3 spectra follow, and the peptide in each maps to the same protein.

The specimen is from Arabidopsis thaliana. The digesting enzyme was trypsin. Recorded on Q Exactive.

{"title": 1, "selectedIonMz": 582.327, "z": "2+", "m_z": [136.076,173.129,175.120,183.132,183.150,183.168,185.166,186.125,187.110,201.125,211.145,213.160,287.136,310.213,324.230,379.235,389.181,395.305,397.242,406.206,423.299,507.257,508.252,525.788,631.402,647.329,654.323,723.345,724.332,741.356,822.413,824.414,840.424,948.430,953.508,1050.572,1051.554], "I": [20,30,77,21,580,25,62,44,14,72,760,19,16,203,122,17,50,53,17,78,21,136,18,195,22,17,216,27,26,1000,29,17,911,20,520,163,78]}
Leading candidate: IPLVSFTGSSR (confidence 99%)
Labelled peaks: 175.120 y1 +R; 406.206 y4 +GSS; 507.257 y5 +T; 654.323 y6 +F; 741.356 y7 +S; 840.424 y8 +V; 953.508 y9 +L; 1050.572 y10 +P; 525.788 y10++; 211.145 b2 +IP; 324.230 b3 +L; 423.299 b4 +V; 389.181 y4-NH3; 723.345 y7-H2O; 724.332 y7-NH3; 822.413 y8-H2O; 183.150 a2; 395.305 a4; 185.166 int(LV-CO); 187.110 int(VS); 213.160 int(LV); 310.213 int(PLV)

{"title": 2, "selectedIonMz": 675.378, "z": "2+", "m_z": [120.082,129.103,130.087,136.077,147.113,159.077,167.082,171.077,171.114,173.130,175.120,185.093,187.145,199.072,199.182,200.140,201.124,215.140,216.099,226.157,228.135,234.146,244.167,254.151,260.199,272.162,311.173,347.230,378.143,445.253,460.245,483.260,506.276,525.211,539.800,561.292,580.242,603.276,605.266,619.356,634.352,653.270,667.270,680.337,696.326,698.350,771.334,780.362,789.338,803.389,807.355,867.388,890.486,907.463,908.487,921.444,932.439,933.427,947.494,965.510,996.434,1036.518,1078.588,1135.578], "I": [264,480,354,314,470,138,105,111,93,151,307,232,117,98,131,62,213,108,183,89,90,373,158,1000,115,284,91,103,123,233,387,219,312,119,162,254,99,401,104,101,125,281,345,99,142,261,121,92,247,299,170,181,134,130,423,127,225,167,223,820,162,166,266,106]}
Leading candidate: GTLLGPLHTPESK (confidence 99%)
Labelled peaks: 147.113 y1 +K; 234.146 y2 +S; 460.245 y4 +PE; 561.292 y5 +T; 698.350 y6 +H; 908.487 y8 +PL; 965.510 y9 +G; 483.260 y9++; 1078.588 y10 +L; 539.800 y10++; 159.077 b2 +GT; 272.162 b3 +L; 129.103 y1-H2O; 130.087 y1-NH3; 680.337 y6-H2O; 947.494 y9-H2O; 254.151 b3-H2O; 244.167 a3; 171.114 int(LG); 187.145 int(TL-CO); 215.140 int(TL)

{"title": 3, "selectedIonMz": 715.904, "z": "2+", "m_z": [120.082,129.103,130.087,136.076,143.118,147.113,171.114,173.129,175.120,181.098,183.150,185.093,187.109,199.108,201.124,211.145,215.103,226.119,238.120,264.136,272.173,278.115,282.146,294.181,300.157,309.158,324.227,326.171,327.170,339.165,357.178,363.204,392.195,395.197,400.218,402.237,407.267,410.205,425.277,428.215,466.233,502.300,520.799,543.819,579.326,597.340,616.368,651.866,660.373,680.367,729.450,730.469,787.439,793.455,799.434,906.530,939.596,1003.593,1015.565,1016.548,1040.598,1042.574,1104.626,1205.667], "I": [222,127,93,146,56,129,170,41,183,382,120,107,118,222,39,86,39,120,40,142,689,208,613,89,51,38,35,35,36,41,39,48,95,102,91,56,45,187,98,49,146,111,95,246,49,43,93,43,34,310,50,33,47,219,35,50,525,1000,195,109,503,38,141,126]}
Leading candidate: GAPTTPLITIAM(+15.99)TK (confidence 99%)
Labelled peaks: 147.113 y1 +K; 395.197 y3 +M(+15.99)T; 466.233 y4 +A; 579.326 y5 +I; 680.367 y6 +T; 793.455 y7 +I; 906.530 y8 +L; 1003.593 y9 +P; 502.300 y9++; 1104.626 y10 +T; 1205.667 y11 +T; 651.866 y12++ +P; 226.119 b3 +GAP; 327.170 b4 +T; 428.215 b5 +T; 129.103 y1-H2O; 130.087 y1-NH3; 402.237 y4-CH4SO; 616.368 y6-CH4SO; 729.450 y7-CH4SO; 939.596 y9-CH4SO; 543.819 y10-H2O++; 309.158 b4-H2O; 410.205 b5-H2O; 400.218 a5; 282.146 int(PTT-H2O); 300.157 int(PTT); 324.227 int(PLI); 425.277 int(TPLI)

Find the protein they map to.
Aldehyde dehydrogenase family 7 member B4 (ALDH7B4, Q9SYG7).

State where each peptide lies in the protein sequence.
GAPTTPLITIAMTK (189-202), IPLVSFTGSSR (237-247), GTLLGPLHTPESK (336-348).

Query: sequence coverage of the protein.
Sequence coverage: 38/508 residues, 7%.